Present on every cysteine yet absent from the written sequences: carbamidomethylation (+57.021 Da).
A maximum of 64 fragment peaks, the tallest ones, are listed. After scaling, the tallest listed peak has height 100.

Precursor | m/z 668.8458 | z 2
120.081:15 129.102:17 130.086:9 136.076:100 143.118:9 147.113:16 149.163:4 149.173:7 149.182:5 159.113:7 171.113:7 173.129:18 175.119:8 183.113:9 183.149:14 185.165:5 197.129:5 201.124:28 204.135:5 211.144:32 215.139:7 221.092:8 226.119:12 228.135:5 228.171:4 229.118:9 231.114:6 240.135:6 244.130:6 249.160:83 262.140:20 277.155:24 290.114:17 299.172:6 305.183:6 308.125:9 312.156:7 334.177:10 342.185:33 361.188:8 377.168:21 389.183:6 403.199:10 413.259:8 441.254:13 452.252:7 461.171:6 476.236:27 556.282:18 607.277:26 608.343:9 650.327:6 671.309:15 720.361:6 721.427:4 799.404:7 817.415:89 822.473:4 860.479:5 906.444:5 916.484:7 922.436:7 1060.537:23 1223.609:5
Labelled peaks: 147.113 (y1+), 262.140 (y2+), 377.168 (y3+), 476.236 (y4+), 607.277 (y5+), 720.361 (y6+), 817.415 (y7+), 916.484 (y8+), 1060.537 (y10+), 1223.609 (y11+), 277.155 (b2+), 334.177 (b3+), 129.102 (y1-H2O+), 130.086 (y1-NH3+), 244.130 (y2-H2O+), 799.404 (y7-H2O+), 403.199 (b4-H2O+), 249.160 (a2+), 183.149 (int(PL-CO)), 197.129 (int(VP)), 211.144 (int(PL)), 221.092 (int(YG)), 290.114 (int(YGS-H2O)), 308.125 (int(YGS)), 342.185 (int(PLM)), 441.254 (int(VPLM)), 461.171 (int(MVDD)), 556.282 (int(PLMVD)), 671.309 (int(PLMVDD)), 136.076 (Y immonium)
Proposed peptides:
1) LYGSVPLMVDDK (99%)
Calculated mass: 1335.6744 Da
Mass error: +1.9 ppm
Bond coverage: 11 of 11

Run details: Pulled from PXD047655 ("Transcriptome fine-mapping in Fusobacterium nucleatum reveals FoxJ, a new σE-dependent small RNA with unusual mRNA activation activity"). The analysed material came from Fusobacterium nucleatum subsp. nucleatum ATCC 23726. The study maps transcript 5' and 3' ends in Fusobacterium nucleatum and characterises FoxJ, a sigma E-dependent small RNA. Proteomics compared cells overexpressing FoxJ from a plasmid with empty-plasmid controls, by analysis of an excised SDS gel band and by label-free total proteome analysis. Sample details: strain: ATCC 23726; material: cells; genome: NZ_CP028109.1. Proteolysis was carried out with trypsin. The fragmentation method was HCD, and the measurements were made on Orbitrap Fusion.